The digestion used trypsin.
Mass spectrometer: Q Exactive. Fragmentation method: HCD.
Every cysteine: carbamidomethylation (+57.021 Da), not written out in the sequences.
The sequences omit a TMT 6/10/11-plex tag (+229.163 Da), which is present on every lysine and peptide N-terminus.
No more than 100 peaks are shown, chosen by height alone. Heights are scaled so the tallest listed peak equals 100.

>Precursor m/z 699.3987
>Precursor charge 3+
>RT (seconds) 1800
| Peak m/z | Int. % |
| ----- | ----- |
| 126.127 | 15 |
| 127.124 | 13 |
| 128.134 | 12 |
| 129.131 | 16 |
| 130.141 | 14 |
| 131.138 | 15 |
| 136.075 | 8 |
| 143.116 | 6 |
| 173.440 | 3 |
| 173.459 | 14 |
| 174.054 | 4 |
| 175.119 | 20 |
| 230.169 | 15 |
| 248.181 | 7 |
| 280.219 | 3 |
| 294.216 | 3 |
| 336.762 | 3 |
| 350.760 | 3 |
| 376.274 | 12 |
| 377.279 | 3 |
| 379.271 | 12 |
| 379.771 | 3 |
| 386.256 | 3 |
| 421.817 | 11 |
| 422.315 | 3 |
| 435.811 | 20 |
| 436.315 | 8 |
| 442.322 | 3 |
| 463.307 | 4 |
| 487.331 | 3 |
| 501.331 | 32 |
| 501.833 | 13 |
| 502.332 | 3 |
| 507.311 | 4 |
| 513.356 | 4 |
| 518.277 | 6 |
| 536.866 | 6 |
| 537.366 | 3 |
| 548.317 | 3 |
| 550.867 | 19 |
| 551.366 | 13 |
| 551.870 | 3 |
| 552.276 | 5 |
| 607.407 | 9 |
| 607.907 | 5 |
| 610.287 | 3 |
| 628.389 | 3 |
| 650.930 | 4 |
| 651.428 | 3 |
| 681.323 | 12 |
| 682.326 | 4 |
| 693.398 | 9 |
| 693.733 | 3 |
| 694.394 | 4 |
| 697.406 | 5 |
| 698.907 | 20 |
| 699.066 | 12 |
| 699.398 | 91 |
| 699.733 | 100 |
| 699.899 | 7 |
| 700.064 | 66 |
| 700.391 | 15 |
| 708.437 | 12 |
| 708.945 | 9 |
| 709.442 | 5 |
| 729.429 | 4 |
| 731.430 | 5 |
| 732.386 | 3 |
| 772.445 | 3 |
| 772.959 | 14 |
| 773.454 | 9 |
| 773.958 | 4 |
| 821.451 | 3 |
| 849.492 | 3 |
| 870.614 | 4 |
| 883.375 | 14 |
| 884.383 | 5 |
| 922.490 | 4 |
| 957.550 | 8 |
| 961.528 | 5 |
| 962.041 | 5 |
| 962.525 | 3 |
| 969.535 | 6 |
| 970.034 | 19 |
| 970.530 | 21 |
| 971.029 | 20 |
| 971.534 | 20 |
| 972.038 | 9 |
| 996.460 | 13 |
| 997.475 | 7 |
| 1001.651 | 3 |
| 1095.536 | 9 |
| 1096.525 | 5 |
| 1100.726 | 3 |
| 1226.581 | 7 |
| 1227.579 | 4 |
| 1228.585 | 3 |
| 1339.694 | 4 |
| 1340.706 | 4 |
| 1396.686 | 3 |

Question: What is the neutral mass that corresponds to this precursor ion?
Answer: Computed: 2095.174 Da. Method: (m/z − 1.00728) × 3.

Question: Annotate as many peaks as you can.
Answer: 175.119 (y1 +R), 552.276 (y4 +VYD), 681.323 (y5 +E), 883.375 (y7 +SD), 996.460 (y8 +I), 1095.536 (y9 +V), 1226.581 (y10 +M), 1396.686 (y12 +GI), 294.216 (b1++ +K), 350.760 (b2++ +L), 379.271 (b3++ +G), 870.614 (b4 +I), 435.811 (b4++), 1001.651 (b5 +M), 501.331 (b5++), 1100.726 (b6 +V), 550.867 (b6++), 607.407 (b7++ +I), 650.930 (b8++ +S), 708.437 (b9++ +D), 772.959 (b10++ +E), 961.528 (b13++ +VYD), 693.398 (p-H2O+++), 699.398 (p+++), 136.075 (imm Y), 230.169 (cleaved tag), 126.127 (reporter ion), 127.124 (reporter ion), 128.134 (reporter ion), 129.131 (reporter ion), 130.141 (reporter ion), 131.138 (reporter ion), 379.771 (b3++ 13C), 436.315 (b4++ 13C), 501.833 (b5++ 13C), 502.332 (b5++ 13C2), 551.366 (b6++ 13C), 551.870 (b6++ 13C2), 607.907 (b7++ 13C), 651.428 (b8++ 13C), 682.326 (y5 13C), 693.733 (p-H2O+++ 13C), 699.733 (p+++ 13C), 700.064 (p+++ 13C2), 708.945 (b9++ 13C), 709.442 (b9++ 13C2), 773.454 (b10++ 13C), 773.958 (b10++ 13C2), 884.383 (y7 13C), 1227.579 (y10 13C), 1228.585 (y10 13C2)

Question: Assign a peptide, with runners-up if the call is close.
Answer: KLGIMVISDEVYDR - 99%

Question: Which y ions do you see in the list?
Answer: y1, y4, y5, y7, y8, y9, y10 and y12.

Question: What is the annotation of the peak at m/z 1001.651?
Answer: The identity of the m/z 1001.651 peak is b5: the first 5 residues (KLGIM), charge 1+.